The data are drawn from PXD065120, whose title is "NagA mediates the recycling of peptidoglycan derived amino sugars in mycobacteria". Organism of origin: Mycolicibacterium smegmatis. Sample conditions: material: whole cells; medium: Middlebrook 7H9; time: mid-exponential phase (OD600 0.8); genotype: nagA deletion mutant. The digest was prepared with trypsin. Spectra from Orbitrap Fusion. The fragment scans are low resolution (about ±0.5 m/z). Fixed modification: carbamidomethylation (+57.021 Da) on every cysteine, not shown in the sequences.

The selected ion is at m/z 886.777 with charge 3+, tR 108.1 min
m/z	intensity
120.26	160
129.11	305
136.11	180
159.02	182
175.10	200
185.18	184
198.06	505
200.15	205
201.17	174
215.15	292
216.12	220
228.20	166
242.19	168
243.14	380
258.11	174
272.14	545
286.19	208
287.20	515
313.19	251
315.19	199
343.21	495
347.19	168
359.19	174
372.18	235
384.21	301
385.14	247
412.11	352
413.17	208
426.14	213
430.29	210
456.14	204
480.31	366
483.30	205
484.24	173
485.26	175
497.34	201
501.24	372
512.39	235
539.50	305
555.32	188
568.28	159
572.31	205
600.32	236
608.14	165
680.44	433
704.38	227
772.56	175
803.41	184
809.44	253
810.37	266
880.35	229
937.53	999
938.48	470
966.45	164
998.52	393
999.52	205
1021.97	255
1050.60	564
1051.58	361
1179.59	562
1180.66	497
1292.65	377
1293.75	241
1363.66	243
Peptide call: ASGVDAVQAFYDAALELGAESLHAPR
Probability correct: 99%
Not ruled out: nothing close
Modifications: none; Matched intensity: 54%; Bonds covered: 19 of 25; Protein's organism: Mycolicibacterium smegmatis; Residues whose order the peaks leave open: A1-S2, G3-V4, A9-Y11, D12-A13, S21-L22
Matched peaks:
ion	m/z
y9	937.53
y10	1050.60
y11	1179.59
y2	272.14
a4	287.20
b3-H2O	198.06
y11+i	1180.66
y3	343.21
y9+i	938.48
y6	680.44
y12	1292.65
b6	501.24
y4	480.31
y10+i	1051.58
y7	809.44
y13	1363.66
y12+i	1293.75
b7	600.32
y8	880.35
b5	430.29
b6-H2O	483.30
y1	175.10
b4	315.19
b11^2	555.32
b2	159.02
imm. Y	136.11
y18^2	966.45